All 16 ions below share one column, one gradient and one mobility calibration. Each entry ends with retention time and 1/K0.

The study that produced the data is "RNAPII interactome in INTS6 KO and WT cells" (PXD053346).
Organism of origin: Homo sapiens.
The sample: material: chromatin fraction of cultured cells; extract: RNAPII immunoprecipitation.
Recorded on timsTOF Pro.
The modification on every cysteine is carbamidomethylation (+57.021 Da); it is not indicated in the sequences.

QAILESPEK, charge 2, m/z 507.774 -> 1/K0 0.821, RT 14.0 min
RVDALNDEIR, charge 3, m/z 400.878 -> 1/K0 0.751, RT 14.4 min
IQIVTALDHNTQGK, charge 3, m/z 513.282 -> 1/K0 0.788, RT 20.4 min
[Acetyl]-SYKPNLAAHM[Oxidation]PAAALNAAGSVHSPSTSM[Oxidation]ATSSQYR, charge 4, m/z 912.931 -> 1/K0 1.017, RT 20.9 min
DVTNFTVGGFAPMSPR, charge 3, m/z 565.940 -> 1/K0 0.848, RT 34.3 min
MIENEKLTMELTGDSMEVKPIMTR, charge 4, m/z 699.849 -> 1/K0 0.970, RT 30.2 min
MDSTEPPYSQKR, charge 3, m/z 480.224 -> 1/K0 0.772, RT 9.5 min
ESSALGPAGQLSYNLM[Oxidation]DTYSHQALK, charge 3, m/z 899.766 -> 1/K0 0.984, RT 29.6 min
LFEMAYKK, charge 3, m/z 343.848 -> 1/K0 0.708, RT 17.6 min
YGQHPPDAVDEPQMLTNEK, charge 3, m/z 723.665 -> 1/K0 0.864, RT 19.4 min
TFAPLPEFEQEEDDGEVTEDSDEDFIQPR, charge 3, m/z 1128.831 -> 1/K0 1.061, RT 37.4 min
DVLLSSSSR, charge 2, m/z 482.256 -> 1/K0 0.810, RT 15.5 min
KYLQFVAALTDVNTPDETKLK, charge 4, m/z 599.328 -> 1/K0 0.843, RT 31.4 min
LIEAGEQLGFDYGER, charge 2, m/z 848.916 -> 1/K0 1.031, RT 28.7 min
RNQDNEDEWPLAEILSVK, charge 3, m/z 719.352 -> 1/K0 0.850, RT 41.5 min
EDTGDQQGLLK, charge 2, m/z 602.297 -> 1/K0 0.879, RT 14.1 min